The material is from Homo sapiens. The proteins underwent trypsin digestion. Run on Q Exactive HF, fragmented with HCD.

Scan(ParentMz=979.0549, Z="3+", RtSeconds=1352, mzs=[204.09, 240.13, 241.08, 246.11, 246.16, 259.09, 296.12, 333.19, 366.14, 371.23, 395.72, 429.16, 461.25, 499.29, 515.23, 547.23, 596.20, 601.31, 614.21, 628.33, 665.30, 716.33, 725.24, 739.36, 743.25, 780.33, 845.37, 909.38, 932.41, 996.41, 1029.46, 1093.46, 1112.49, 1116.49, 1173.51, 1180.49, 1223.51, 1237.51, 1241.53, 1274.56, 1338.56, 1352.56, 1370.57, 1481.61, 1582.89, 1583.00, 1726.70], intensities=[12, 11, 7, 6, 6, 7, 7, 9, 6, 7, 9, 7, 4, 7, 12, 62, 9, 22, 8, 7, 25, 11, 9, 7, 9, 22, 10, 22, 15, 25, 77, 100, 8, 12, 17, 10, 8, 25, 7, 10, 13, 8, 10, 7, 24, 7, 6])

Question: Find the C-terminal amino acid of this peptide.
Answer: Residue: arginine (R).

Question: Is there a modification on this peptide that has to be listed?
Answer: Yes: phosphorylation on S10 and oxidation on M23.

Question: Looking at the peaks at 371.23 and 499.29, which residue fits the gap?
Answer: They sit 128.06 apart, and that matches glutamine (Q) (residue mass 128.06).

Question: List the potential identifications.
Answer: EKLQEEGGGS(+79.97)DEEETGSPSEDGM(+15.99)QSAR [99%]

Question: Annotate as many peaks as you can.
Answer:
| m/z | ion |
|---|---|
| 1093.46 | y10 |
| 1029.46 | y10-CH4SO |
| 547.23 | y10++ |
| 1237.51 | y12 |
| 996.41 | y9 |
| 665.30 | y6 |
| 909.38 | y8 |
| 601.31 | y6-CH4SO |
| 780.33 | y7 |
| 1173.51 | y12-CH4SO |
| 932.41 | y9-CH4SO |
| 1338.56 | y13 |
| 515.23 | y10-CH4SO++ |
| 1116.49 | y11-CH4SO |
| 240.13 | b2-H2O |
| 716.33 | y7-CH4SO |
| 1274.56 | y13-CH4SO |
| 1180.49 | y11 |
| 845.37 | y8-CH4SO |
| 1370.57 | b13-H3PO4 |
| 333.19 | y3 |
| 1112.49 | b11-H3PO4 |
| 1241.53 | b12-H3PO4 |
| 429.16 | int. PSED |
| 499.29 | b4 |
| 739.36 | b6-H2O |
| 241.08 | int. EE-H2O |
| 628.33 | b5 |
| 259.09 | int. EE |
| 371.23 | b3 |
| 246.16 | y2 |
| 246.11 | int. TGS |
| 461.25 | y4 |

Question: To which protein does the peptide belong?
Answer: Periodic tryptophan protein 1 homolog (PWP1, Q13610), residues 41 to 67.